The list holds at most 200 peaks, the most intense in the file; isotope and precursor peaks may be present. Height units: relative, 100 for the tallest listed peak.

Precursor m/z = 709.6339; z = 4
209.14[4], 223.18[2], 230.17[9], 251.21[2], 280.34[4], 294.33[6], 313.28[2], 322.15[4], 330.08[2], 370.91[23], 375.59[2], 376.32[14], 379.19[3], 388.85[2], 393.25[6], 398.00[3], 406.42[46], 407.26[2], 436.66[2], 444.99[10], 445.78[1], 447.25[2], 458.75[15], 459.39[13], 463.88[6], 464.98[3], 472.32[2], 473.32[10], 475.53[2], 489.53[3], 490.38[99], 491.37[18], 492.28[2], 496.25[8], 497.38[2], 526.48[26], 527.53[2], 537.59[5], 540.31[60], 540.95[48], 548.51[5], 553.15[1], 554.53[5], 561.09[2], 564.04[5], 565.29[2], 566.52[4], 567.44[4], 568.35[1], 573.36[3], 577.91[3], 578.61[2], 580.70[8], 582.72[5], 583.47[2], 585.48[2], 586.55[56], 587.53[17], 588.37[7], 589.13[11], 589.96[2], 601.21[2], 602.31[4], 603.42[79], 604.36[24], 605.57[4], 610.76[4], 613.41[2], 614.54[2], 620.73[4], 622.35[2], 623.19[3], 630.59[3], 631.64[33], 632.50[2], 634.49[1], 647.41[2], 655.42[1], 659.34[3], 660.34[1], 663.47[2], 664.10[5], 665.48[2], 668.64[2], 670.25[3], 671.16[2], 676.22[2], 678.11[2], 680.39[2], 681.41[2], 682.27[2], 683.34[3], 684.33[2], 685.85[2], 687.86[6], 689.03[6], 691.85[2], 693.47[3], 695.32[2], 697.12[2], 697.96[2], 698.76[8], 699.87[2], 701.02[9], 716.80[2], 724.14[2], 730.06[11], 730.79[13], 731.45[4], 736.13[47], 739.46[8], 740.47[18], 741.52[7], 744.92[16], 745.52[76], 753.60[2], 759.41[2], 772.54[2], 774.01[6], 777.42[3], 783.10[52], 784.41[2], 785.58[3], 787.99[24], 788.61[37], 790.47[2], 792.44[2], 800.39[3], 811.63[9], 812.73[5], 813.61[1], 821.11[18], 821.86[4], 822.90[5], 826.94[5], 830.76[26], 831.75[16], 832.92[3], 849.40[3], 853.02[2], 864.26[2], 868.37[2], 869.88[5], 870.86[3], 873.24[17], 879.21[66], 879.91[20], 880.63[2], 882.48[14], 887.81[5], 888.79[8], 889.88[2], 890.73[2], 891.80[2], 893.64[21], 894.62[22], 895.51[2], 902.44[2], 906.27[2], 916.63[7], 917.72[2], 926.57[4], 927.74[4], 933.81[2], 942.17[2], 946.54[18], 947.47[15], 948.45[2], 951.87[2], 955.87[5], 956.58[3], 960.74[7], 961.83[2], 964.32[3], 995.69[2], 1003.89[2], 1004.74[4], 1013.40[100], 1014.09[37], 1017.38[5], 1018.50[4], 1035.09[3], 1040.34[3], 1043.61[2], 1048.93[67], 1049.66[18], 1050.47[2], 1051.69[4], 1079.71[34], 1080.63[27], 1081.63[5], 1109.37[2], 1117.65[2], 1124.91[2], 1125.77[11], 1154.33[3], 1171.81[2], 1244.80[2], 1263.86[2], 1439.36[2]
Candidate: [TMT6plex]-K[TMT6plex]PTMYPPWDSTFDAHINK[TMT6plex] (99%)
Cleavages seen: 12 of 17
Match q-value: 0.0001
Source protein: Protein kinase C theta type (PRKCQ, Q04759)
Residues: 49-66
Precursor neutral mass: 2834.506 Da
Ions assigned:
| m/z | ion |
|---|---|
| 376.32 | y1 |
| 490.38 | y2 |
| 603.42 | y3 |
| 740.47 | y4 |
| 370.91 | y4²⁺ |
| 811.63 | y5 |
| 406.42 | y5²⁺ |
| 926.57 | y6 |
| 631.64 | y9²⁺ |
| 830.76 | y12²⁺ |
| 879.21 | y13²⁺ |
| 586.55 | y13³⁺ |
| 785.58 | b3 |
| 916.63 | b4 |
| 458.75 | b4²⁺ |
| 1079.71 | b5 |
| 540.31 | b5²⁺ |
| 589.13 | b6²⁺ |
| 730.79 | b8²⁺ |
| 787.99 | b9²⁺ |
| 1013.40 | b13²⁺ |
| 1048.93 | b14²⁺ |
| 745.52 | b15³⁺ |
| 783.10 | b16³⁺ |
| 821.11 | b17³⁺ |
| 473.32 | y2-NH3 |
| 873.24 | b11-H2O²⁺ |
| 946.54 | b12-H2O²⁺ |
| 491.37 | y2 isotope |
| 604.36 | y3 isotope |
| 741.52 | y4 isotope |
| 812.73 | y5 isotope |
| 917.72 | b4 isotope |
| 1080.63 | b5 isotope |

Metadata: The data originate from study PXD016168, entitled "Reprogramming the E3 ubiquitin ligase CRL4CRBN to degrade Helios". Sample: Homo sapiens. The protease used was trypsin. Note that the data were acquired on Orbitrap Fusion Lumos with CID fragmentation. Fragments were measured at unit resolution, so match them within 0.5 m/z.